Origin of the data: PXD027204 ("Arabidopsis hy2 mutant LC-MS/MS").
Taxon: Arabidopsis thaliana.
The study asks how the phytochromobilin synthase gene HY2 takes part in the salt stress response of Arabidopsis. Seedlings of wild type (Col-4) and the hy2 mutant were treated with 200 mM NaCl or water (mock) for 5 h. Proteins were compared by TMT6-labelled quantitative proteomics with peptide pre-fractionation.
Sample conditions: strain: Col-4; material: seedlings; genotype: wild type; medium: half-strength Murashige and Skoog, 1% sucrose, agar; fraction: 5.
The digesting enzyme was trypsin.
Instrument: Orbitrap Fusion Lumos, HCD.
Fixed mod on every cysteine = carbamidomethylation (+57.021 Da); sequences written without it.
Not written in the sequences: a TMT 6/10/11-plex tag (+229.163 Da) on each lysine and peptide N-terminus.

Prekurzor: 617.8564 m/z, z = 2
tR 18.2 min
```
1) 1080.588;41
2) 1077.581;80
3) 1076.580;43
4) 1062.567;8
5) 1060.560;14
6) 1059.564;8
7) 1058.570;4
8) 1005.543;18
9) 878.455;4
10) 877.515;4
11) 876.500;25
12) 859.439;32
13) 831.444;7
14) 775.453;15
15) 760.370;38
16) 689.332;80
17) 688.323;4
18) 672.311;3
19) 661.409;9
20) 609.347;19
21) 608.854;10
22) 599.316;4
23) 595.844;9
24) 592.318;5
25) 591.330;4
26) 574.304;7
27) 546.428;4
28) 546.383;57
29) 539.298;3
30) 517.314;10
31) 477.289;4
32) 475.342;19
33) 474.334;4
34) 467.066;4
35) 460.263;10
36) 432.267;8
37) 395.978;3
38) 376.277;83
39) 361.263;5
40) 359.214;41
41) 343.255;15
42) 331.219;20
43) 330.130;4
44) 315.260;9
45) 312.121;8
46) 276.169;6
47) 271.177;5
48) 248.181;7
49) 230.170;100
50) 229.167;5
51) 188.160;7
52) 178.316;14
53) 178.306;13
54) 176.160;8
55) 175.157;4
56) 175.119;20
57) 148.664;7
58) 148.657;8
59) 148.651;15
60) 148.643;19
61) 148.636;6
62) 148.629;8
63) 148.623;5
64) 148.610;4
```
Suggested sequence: ETNDAVK - high, 99%
Modifications: only the fixed ones | Chemical formula: C47[13C]8H93N11[15N]2O18 | Error: +1.0 ppm | Intensity explained: 55% | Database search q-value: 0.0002 | Stretches of unproven order: none
Peak labels: 230.170: tag ion | 331.219: a1 | 359.214: b1 | 376.277: y1 | 432.267: a2 | 460.263: b2 | 475.342: y2 | 546.383: y3 | 574.304: b3 | 608.854: precursor-18^2 | 609.347: precursor-17^2 | 661.409: y4 | 672.311: b4-17 | 689.332: b4 | 760.370: b5 | 775.453: y5 | 831.444: a6 | 859.439: b6 | 876.500: y6